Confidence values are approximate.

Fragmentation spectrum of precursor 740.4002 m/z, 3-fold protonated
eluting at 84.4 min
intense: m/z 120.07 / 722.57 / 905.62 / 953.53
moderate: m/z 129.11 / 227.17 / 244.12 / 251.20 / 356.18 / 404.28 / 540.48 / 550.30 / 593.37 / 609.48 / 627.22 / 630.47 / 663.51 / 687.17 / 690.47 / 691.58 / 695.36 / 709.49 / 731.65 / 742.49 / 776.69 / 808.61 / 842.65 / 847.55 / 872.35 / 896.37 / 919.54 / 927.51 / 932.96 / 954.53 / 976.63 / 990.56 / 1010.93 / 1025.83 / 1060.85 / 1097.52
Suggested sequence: VAALGRPDETSFQALLFAANK
How sure: strong, 90%
Not ruled out: none
Formula: C100H159N27O30
Monoisotopic mass: 2218.1746 Da
Precursor error: +1.9 ppm
Share of listed intensity explained: 31%
Backbone bonds with an ion: 7 of 20
Peak labels: 550.30 y5, 663.51 y6, 776.69 y7, 847.55 y8, 932.96 y17++, 1060.85 y20++, 1097.52 b11, 687.17 b13++, 722.57 b14++, 129.11 y1-H2O, 244.12 y2-NH3, 540.48 b11-H2O++ or a6, 120.07 imm F

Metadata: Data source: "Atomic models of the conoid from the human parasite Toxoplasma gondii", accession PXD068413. Organism(s): Toxoplasma gondii. Proteolytic enzyme: trypsin. Instrument of acquisition: Orbitrap Eclipse. MS2 resolution: low (0.5 m/z tolerance).